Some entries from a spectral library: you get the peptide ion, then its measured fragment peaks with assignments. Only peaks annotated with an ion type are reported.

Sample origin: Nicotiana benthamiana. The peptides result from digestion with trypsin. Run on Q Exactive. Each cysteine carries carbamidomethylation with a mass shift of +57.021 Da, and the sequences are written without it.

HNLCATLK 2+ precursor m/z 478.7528
74.061 9 imm. T
84.081 26 imm. K-NH3
86.097 66 imm. L/I
110.072 100 imm. H
129.102 53 y1-H2O
130.086 21 y1-NH3
133.043 4 imm. C(cam)
147.113 36 y1
235.082 5 b2-NH3
252.109 18 b2
260.197 7 y2
347.184 4 b3-H2O
365.195 5 b3
525.226 6 b4
596.258 6 b5
679.294 8 b6-H2O
697.309 7 b6
705.398 12 y6
819.444 14 y7
Certainty: very high, 99%

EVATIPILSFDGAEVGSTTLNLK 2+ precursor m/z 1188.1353
173.092 4 internal AT
183.149 11 internal IP-CO
201.123 8 a2
211.144 14 internal IP
229.118 12 b2
282.145 8 b3-H2O
300.155 10 b3
324.229 8 internal IPI
374.240 5 y3
383.192 70 b4-H2O
401.203 26 b4
411.261 5 internal PILS
486.294 5 a5
487.326 3 y4
496.276 32 b5-H2O
514.287 6 b5
588.372 5 y5
673.356 7 internal PILSFD
689.420 3 y6
776.457 4 y7
833.472 20 y8
931.493 11 y18++
932.534 14 y9
1061.585 8 y10
1132.614 4 y11
1304.669 12 y13
1451.737 11 y14
1538.769 22 y15
1651.852 14 y16
1843.965 5 y18-H2O
1844.974 8 y18-NH3
1861.993 78 y18
1862.990 100 y18 13C
Certainty: very high, 99%

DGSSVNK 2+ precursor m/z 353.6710
72.081 24 imm. V
84.081 20 imm. K-NH3
87.056 16 imm. N
88.040 9 a1
101.108 3 imm. K
129.102 100 y1-H2O
130.086 3 y1-NH3
147.113 5 y1
244.130 6 y2-NH3
261.156 29 y2
319.122 43 a4
329.107 4 b4-H2O
343.198 8 y3-NH3
344.665 5 precursor-H2O++
345.157 7 precursor-NH3++
347.117 16 b4
360.224 20 y3
446.187 5 b5
Certainty: high, 85%